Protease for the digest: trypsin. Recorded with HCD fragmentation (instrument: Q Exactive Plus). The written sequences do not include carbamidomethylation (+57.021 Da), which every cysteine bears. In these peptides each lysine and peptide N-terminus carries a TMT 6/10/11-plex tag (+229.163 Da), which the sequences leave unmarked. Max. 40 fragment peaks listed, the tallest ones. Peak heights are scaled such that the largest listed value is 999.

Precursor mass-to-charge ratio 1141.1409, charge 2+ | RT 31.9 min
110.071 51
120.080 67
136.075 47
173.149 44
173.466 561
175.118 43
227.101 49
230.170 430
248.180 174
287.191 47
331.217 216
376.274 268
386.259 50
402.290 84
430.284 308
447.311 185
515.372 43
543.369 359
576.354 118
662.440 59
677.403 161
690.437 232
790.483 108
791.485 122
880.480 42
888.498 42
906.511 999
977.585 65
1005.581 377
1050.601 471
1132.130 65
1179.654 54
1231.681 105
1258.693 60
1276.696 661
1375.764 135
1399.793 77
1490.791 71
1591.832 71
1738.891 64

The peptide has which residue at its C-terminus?
Residue: lysine (K).

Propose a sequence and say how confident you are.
{"TVLFTDVPEPYLTEAK": "99%"}

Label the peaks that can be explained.
120.080 = imm. F, 136.075 = imm. Y, 227.101 = int(PE), 230.170 = cleaved tag, 331.217 = b1, 376.274 = y1, 402.290 = a2, 430.284 = b2, 447.311 = y2, 515.372 = a3, 543.369 = b3, 576.354 = y3, 662.440 = a4, 677.403 = y4, 690.437 = b4, 790.483 = y5, 791.485 = b5, 888.498 = b6-H2O, 906.511 = b6, 977.585 = a7, 1005.581 = b7, 1050.601 = y7, 1132.130 = precursor-H2O^2, 1231.681 = b9, 1258.693 = y9-H2O, 1276.696 = y9, 1375.764 = y10, 1490.791 = y11, 1591.832 = y12, 1738.891 = y13